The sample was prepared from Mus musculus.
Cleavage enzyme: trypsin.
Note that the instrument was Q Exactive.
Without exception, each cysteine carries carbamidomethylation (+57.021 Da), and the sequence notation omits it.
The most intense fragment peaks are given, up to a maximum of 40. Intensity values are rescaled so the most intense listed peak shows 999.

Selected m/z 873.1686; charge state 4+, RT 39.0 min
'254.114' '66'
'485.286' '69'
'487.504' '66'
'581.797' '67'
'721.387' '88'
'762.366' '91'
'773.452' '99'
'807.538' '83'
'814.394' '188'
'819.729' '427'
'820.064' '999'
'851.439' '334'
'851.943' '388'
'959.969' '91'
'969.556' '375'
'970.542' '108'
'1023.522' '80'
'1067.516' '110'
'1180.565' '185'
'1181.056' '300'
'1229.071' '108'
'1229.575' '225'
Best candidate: FTAEELAPSSPPESESEPYTFSHPNKGEIGVR
Match confidence: 0.60
Observed mass: 3488.645 Da
What each peak is: y9 969.556, y9²⁺ 485.286, y13²⁺ 721.387, y15²⁺ 851.439, y19²⁺ 1067.516, y21²⁺ 1180.565, y22²⁺ 1229.071, y22³⁺ 819.729, b7 762.366, y22³⁺ M+1 820.064, y15²⁺ M+1 851.943, y22²⁺ M+1 1229.575